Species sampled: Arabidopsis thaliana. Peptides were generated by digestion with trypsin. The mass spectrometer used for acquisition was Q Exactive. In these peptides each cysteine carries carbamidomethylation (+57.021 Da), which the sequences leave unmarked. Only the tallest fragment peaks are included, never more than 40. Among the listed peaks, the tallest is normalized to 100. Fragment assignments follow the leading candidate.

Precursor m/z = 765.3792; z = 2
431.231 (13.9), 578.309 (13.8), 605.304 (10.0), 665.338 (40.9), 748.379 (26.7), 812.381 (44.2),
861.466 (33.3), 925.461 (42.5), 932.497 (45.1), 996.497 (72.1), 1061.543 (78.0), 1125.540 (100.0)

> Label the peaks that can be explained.
y3 431.231, y4 578.309, y5 665.338, y6 812.381, y7 925.461, y8 996.497, y9 1125.540, b6 605.304, y6-CH4SO 748.379, y7-CH4SO 861.466, y8-CH4SO 932.497, y9-CH4SO 1061.543

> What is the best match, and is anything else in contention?
SGFIEALM[Oxidation]SFQQR, probability 99%

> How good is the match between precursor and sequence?
theoretical_mz=765.3745; error=+6.2 ppm.

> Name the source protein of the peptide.
Dehydrodolichyl diphosphate synthase 2 (At5g58770, Q56Y11), residues 289 to 301.